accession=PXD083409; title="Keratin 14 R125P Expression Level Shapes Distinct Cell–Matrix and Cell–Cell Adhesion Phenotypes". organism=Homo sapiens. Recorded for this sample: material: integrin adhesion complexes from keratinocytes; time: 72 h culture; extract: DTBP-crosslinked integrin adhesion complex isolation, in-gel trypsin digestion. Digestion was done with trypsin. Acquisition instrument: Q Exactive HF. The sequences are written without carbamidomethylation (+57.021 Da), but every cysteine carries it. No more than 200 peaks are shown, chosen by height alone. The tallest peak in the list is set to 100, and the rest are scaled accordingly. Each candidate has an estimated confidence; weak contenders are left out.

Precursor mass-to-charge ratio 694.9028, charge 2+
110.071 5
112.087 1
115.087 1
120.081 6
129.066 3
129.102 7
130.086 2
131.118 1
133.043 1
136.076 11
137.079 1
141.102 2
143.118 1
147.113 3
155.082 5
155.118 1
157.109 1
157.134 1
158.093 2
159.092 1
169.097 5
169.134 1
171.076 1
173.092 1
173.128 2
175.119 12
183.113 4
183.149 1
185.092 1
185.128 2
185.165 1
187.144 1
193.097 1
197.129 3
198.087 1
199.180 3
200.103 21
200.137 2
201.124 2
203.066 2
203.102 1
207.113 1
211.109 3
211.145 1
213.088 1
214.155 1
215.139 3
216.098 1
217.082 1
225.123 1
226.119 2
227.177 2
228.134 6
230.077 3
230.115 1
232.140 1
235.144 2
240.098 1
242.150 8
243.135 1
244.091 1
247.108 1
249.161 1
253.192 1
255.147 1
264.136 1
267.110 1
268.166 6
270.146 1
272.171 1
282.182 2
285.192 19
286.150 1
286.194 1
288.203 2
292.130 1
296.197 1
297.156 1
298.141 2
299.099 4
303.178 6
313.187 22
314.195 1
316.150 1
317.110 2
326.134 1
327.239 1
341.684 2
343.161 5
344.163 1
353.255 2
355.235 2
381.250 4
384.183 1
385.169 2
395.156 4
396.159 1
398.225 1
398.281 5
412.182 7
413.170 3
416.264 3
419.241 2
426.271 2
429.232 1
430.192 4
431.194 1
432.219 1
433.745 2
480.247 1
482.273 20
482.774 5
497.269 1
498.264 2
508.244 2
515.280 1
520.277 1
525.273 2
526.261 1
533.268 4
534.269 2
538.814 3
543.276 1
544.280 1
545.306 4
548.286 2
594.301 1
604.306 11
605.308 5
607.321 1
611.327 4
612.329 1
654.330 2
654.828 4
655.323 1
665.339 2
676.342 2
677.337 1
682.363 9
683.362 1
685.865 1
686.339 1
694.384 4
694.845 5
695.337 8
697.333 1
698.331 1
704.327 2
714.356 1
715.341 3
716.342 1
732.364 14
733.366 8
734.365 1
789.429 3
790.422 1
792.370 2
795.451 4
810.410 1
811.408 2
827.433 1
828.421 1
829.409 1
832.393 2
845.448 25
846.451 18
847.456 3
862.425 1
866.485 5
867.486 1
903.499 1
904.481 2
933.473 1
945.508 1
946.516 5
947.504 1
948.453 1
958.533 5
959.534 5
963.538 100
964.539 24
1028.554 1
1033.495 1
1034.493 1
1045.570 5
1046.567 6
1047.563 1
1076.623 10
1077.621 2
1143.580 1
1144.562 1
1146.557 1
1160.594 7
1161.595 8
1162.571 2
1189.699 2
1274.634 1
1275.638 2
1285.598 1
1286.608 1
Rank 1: AGALLPAIHEQLR
Confidence: 99%
Theoretical neutral mass: 1387.7936 Da
Mass error: -1.8 ppm
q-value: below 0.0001
Taxon: Homo sapiens
Measured neutral mass: 1387.791 Da
Peak labels: 110.071 is imm H; 112.087 is imm R-NH3; 129.066 is b2; 141.102 is internal PA-CO; 157.109 is y1-H2O; 157.134 is internal AL-CO; 158.093 is y1-NH3; 169.097 is internal PA; 175.119 is y1; 183.149 is internal LP-CO; 185.128 is internal AL; 199.180 is internal LL-CO; 200.103 is b3; 211.145 is internal LP; 214.155 is internal QL-CO; 227.177 is internal LL; 242.150 is internal QL; 267.110 is internal HE; 282.182 is internal LPA; 285.192 is a4; 286.194 is a4 M+1; 288.203 is y2; 313.187 is b4; 355.235 is internal GALL; 398.225 is y6++; 416.264 is y3; 419.241 is internal PAIH; 426.271 is b5; 433.745 is y7++; 482.273 is y8++; 482.774 is y8++ M+1; 538.814 is y9++; 545.306 is y4; 548.286 is internal PAIHE; 665.339 is y5-NH3; 676.342 is internal PAIHEQ; 682.363 is y5; 683.362 is y5 M+1; 795.451 is y6; 866.485 is y7; 867.486 is y7 M+1; 946.516 is y8-NH3; 963.538 is y8; 964.539 is y8 M+1; 1076.623 is y9; 1077.621 is y9 M+1; 1189.699 is y10